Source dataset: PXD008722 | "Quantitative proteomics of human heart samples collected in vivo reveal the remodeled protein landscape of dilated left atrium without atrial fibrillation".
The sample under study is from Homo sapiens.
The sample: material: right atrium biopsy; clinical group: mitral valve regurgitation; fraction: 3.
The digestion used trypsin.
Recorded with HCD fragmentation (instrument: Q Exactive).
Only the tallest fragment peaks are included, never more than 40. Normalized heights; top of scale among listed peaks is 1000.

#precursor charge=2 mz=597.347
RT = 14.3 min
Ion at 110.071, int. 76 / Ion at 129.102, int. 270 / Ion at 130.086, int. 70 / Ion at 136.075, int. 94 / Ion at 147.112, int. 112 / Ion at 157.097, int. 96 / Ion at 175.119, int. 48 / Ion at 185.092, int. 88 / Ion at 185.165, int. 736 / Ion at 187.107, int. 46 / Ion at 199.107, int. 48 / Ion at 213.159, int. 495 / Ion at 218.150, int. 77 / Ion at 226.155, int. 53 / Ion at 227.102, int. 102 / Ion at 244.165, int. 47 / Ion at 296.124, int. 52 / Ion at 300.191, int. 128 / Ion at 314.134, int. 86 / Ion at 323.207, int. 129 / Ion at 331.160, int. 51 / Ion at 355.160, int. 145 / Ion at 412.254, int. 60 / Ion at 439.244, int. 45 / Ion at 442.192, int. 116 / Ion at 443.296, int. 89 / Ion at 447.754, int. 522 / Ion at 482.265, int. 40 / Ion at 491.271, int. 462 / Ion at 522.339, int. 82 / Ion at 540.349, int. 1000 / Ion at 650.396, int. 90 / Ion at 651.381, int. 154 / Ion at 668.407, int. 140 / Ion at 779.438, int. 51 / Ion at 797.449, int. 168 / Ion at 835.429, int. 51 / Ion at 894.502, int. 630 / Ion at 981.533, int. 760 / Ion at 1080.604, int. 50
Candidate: LVSPEQPPKAK, 99%
Molecular formula: C54H92N14O16
Calculated monoisotopic mass: 1192.6816 Da
From protein: Band 4.1-like protein 2 (EPB41L2, O43491)
Protein's organism: Homo sapiens
Fragment assignments: y1-18 (129.10), y1-17 (130.09), y1 (147.11), internal SP-28 (157.10), internal SP (185.09), a2 (185.17), internal VS (187.11), internal PE-28 (199.11), b2 (213.16), y2 (218.15), internal PK (226.16), internal PE (227.10), internal SPE-18 (296.12), b3 (300.19), internal SPE (314.13), internal PPK (323.21), internal PEQ (355.16), y8-17^2+ (439.24), internal SPEQ (442.19), y4 (443.30), y8^2+ (447.75), y9-18^2+ (482.27), y9^2+ (491.27), y5 (540.35), y6-17 (651.38), y6 (668.41), y7-18 (779.44), y7 (797.45), y8 (894.50), y9 (981.53), y10 (1080.60)